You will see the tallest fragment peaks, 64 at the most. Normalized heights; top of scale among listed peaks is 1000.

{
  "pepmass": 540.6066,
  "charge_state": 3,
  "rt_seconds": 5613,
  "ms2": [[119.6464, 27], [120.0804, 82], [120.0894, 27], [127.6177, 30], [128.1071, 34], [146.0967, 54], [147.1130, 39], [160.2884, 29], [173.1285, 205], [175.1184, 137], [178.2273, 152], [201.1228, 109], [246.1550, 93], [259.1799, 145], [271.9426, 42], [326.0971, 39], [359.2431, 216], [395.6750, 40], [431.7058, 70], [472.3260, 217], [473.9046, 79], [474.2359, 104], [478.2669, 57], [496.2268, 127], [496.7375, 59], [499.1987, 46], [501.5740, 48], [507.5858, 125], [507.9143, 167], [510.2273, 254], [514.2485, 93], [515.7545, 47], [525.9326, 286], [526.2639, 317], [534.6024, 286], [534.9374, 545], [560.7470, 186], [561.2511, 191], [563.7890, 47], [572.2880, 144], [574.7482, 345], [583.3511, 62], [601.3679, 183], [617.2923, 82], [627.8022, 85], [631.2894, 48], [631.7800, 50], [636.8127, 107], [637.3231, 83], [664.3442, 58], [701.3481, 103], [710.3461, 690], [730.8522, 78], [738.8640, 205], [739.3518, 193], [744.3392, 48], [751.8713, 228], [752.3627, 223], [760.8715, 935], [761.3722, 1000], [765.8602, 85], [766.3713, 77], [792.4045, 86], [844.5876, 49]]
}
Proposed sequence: VTFELVYEELLAR with a calcium ion in place of two protons (+37.947 Da); the site is not settled [probable]
Source protein: Inter-alpha-trypsin inhibitor heavy chain H4 (ITIH4, Q3T052)
Position in protein: 141-153
Precursor neutral mass: 1618.798 Da
Assignments:
m/z 120.0804: immonium F
m/z 173.1285: a2
m/z 175.1184: y1
m/z 201.1228: b2
m/z 246.1550: y2
m/z 359.2431: y3
m/z 472.3260: y4
m/z 507.5858: y12+++
m/z 515.7545: y8++
m/z 534.6024: precursor-H2O+++
m/z 534.9374: precursor-NH3+++
m/z 572.2880: y9++
m/z 583.3511: y5-H2O
m/z 601.3679: y5
m/z 627.8022: y10-H2O++
m/z 636.8127: y10++
m/z 701.3481: y11-H2O++
m/z 710.3461: y11++
m/z 751.8713: y12-H2O++
m/z 752.3627: y12-NH3++
m/z 760.8715: y12++
m/z 761.3722: y12++ iso1

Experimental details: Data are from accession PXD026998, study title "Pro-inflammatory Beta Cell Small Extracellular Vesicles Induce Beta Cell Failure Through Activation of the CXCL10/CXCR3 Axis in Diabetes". Sample species: Mus musculus. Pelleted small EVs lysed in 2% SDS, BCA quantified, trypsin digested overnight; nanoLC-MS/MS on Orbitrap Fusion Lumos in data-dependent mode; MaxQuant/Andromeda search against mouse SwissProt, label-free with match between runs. Recorded for this sample: strain: MIN6; material: small extracellular vesicles from beta cells. Protein digestion was performed with trypsin. Fragmentation: HCD; instrument: Orbitrap Fusion Lumos.